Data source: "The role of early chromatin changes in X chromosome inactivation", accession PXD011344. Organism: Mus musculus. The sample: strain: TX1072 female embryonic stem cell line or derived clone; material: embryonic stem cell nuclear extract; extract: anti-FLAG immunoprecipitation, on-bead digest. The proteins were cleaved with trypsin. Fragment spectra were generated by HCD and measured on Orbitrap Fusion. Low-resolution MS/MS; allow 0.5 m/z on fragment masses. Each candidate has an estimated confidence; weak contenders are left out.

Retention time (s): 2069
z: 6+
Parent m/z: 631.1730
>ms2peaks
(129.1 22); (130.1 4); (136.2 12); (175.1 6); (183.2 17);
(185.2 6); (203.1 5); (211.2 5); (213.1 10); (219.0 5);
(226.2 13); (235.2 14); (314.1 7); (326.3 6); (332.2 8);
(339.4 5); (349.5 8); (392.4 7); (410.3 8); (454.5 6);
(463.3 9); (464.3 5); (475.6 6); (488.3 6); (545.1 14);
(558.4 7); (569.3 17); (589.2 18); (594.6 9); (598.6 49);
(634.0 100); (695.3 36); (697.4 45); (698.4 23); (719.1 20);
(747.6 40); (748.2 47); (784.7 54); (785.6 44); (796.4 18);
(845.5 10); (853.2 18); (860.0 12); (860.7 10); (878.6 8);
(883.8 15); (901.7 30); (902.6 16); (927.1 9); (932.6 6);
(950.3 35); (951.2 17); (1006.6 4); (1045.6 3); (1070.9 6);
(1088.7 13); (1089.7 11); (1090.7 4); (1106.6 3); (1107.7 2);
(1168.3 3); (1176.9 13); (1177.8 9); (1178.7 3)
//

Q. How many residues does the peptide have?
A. Its length is 35 residues.

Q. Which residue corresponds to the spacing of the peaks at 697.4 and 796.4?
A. Gap: 99.0 | Match: valine (V) | Residue mass: 99.1

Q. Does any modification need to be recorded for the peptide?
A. No, none.

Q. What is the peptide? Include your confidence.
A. HPDIYAVPIKAPKPDAGLPPHMSSRPPEPQKAPSR (99%)

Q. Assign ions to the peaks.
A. imm(Y) (136.2), y1 (175.1), b2 (235.2), b3-18 (332.2), b6^2+ (349.5), y7^2+ (392.4), b4 (463.3), y5 (558.4), y17^3+ (634.0), b6 (697.4), b6 isotope (698.4), y13^2+ (719.1), y14^2+ or y22^3+ (784.7), b7 (796.4), y15^2+ (853.2), y24^3+ (860.0), y25^3+ (883.8), y16^2+ (901.7), y17^2+ (950.3), y20^2+ (1070.9), y10-18 (1088.7), y10-18 isotope (1089.7), y10 (1106.6), y10 isotope (1107.7), y22^2+ (1176.9)